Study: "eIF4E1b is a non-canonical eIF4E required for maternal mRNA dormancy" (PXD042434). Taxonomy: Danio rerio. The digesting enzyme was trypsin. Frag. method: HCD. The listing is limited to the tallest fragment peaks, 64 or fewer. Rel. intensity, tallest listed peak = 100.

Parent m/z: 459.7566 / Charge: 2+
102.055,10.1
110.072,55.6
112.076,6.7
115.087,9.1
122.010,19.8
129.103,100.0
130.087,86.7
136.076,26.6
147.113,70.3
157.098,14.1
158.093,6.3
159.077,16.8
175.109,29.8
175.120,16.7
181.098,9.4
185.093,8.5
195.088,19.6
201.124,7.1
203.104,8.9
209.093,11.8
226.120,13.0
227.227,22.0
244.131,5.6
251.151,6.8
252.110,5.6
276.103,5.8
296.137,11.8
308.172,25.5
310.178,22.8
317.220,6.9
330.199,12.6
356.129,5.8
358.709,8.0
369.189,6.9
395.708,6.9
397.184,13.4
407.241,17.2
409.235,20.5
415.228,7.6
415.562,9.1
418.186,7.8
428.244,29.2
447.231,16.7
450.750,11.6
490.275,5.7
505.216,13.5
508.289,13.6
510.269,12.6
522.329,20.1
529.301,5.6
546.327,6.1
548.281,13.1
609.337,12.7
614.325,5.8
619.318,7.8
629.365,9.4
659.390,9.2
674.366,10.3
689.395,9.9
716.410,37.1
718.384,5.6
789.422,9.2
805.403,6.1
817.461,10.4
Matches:
1. TTGHLVYK, 0.99
Formula: C42H67N11O12 | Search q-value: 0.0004 | Residues whose order the peaks leave open: none
Peak annotations:
110.072  imm(H)
129.103  y1-H2O
130.087  y1-NH3
136.076  imm(Y)
147.113  y1
159.077  internal TG
175.109  a2
185.093  b2-H2O
195.088  internal GH
203.104  b2
251.151  internal HL
296.137  internal TGH
308.172  internal GHL
310.178  y2
330.199  y5²⁺
358.709  y6²⁺
369.189  a4
397.184  b4
407.241  internal GHLV
409.235  y7²⁺
450.750  precursor-H2O²⁺
510.269  b5
522.329  y4
609.337  b6
659.390  y5
716.410  y6
817.461  y7